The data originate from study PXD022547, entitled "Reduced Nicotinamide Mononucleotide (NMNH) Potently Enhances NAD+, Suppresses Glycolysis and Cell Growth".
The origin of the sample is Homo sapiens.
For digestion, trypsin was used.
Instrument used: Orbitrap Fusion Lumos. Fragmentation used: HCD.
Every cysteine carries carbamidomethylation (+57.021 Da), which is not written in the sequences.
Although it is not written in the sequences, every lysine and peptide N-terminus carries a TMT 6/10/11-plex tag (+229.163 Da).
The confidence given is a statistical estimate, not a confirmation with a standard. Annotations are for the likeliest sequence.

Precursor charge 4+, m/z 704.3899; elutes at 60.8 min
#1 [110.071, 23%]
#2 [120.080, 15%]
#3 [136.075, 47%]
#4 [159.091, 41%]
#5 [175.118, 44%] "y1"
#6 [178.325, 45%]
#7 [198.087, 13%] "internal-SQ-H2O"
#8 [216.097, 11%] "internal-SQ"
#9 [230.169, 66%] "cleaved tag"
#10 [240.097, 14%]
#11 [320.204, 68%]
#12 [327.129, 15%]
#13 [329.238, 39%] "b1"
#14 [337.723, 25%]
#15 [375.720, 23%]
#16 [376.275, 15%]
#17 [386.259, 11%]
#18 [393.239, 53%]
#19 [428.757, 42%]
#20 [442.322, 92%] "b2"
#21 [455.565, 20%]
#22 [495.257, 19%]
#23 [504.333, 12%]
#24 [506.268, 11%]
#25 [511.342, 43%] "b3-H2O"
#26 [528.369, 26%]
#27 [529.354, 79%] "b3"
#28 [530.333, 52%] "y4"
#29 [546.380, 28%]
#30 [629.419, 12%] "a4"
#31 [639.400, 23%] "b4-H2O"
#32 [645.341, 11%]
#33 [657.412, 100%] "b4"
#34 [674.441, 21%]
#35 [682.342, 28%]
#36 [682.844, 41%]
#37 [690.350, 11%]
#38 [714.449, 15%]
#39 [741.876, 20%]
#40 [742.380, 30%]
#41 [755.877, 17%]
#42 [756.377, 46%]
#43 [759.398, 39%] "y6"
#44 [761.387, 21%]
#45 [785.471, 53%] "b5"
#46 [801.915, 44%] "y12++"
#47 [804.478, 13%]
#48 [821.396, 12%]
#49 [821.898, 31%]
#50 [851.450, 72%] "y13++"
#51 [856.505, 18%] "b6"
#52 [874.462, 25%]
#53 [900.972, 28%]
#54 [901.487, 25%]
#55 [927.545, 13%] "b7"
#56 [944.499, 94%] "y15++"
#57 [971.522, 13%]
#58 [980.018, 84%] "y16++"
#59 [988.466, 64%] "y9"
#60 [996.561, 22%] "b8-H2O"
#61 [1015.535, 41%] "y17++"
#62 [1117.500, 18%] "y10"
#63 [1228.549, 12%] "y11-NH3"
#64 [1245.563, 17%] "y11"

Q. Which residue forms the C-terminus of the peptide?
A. Arginine, written R.

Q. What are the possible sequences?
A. VLSQQAASVVKQEGGDNDLIER
P(correct): 99%